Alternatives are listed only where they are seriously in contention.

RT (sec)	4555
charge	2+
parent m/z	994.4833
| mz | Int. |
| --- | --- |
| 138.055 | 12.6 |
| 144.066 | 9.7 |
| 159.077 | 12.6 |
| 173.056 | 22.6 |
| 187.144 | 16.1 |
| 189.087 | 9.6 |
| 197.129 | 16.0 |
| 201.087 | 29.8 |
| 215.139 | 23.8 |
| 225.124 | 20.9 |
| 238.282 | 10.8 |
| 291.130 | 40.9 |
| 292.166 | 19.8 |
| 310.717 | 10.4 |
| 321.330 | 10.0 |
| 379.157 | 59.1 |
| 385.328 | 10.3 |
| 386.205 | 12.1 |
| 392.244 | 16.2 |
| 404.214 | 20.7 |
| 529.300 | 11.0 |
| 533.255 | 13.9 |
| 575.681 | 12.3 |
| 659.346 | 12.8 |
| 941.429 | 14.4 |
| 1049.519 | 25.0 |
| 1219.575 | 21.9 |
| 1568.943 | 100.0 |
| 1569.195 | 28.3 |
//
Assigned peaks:
173.056,y2-NH3
291.130,y3
292.166,b2
386.205,y4-H2O
404.214,y4
533.255,y5
1049.519,b9
1219.575,b11-H2O
Peptide call: YKALSEELDSTFAELTGN, highly likely, 90%
Molecular formula: C87H134N20O33
Error: +4.9 ppm
Explained intensity: 28%
Backbone bonds with an ion: 5 of 17
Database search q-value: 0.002
Order not shown by the fragments: Y1-K2, A3-D9, S10-A13, T16-N18

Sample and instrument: Origin (species): Schistosoma mansoni. Sample conditions: material: esophageal fragment; time: adult, 45 days after mouse infection. Protease used: trypsin.